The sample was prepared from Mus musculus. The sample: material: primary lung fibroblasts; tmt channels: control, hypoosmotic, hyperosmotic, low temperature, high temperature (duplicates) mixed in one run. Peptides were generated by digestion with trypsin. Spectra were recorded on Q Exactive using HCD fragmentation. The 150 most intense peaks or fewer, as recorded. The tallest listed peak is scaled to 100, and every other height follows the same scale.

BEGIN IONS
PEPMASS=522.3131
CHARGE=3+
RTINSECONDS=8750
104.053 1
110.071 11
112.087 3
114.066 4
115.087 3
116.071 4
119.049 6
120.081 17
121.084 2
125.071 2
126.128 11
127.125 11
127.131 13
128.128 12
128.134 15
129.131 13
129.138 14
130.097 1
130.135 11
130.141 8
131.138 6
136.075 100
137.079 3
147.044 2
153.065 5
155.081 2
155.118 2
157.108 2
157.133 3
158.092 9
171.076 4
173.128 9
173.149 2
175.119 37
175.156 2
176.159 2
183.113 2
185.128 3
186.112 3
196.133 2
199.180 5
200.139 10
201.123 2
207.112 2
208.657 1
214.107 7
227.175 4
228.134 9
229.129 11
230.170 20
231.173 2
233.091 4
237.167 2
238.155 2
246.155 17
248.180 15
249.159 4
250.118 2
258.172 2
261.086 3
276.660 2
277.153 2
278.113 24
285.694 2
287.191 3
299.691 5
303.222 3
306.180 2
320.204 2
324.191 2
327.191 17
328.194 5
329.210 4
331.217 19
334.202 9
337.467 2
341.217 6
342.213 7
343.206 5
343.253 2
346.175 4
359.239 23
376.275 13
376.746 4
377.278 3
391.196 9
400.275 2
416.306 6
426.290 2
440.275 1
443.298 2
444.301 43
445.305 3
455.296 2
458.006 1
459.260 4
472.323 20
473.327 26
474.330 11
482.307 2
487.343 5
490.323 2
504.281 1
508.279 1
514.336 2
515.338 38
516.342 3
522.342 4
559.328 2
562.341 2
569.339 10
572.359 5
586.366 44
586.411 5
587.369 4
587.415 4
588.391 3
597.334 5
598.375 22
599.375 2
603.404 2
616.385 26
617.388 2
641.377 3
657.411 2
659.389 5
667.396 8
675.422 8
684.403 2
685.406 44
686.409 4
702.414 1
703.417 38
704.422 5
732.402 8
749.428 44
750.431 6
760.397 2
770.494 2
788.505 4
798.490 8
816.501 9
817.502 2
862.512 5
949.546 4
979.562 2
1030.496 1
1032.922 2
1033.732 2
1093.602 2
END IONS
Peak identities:
175.12,y1 +R
246.16,y2 +A
359.24,y3 +L
472.32,y4 +L
586.37,y5 +N
749.43,y6 +Y
862.51,y7 +L
949.55,y8 +S
331.22,b1 +(tmt)-T
444.30,b2 +L
515.34,b3 +A
616.39,b4 +T
703.42,b5 +S
816.50,b6 +L
979.56,b7 +Y
1093.60,b8 +N
157.11,y1-H2O
158.09,y1-NH3
229.13,y2-NH3
342.21,y3-NH3
455.30,y4-NH3
569.34,y5-NH3
732.40,y6-NH3
426.29,b2-H2O
598.38,b4-H2O
685.41,b5-H2O
798.49,b6-H2O
303.22,a1
416.31,a2
487.34,a3
588.39,a4
675.42,a5
788.51,a6
157.13,internal-LA-CO
173.13,internal-SL-CO
183.11,internal-SL-H2O
185.13,internal-LA
199.18,internal-LL-CO
200.14,internal-NL-CO
201.12,internal-SL
227.18,internal-LL
228.13,internal-NL
249.16,internal-LY-CO
250.12,internal-YN-CO
277.15,internal-LY
278.11,internal-YN
341.22,internal-NLL
391.20,internal-LYN
504.28,internal-LYNL
112.09,imm. R-NH3
136.08,imm. Y
230.17,tag ion
126.13,reporter ion
127.13,reporter ion
127.13,reporter ion
128.13,reporter ion
128.13,reporter ion
129.13,reporter ion
129.14,reporter ion
130.14,reporter ion
130.14,reporter ion
131.14,reporter ion
137.08,imm. Y M+1
231.17,tag ion M+1
445.31,b2 M+1
516.34,b3 M+1
587.37,y5 M+1
599.38,b4-H2O M+1
617.39,b4 M+1
686.41,b5-H2O M+1
704.42,b5 M+1
750.43,y6 M+1
817.50,b6 M+1
Hits:
- (tmt)-TLATSLYNLLAR - 0.99
Chemical formula: C68[13C]4H122N17[15N]O20 | Calculated monoisotopic mass: 1563.9187 Da | Precursor error: -0.8 ppm | Bonds covered: 11 of 11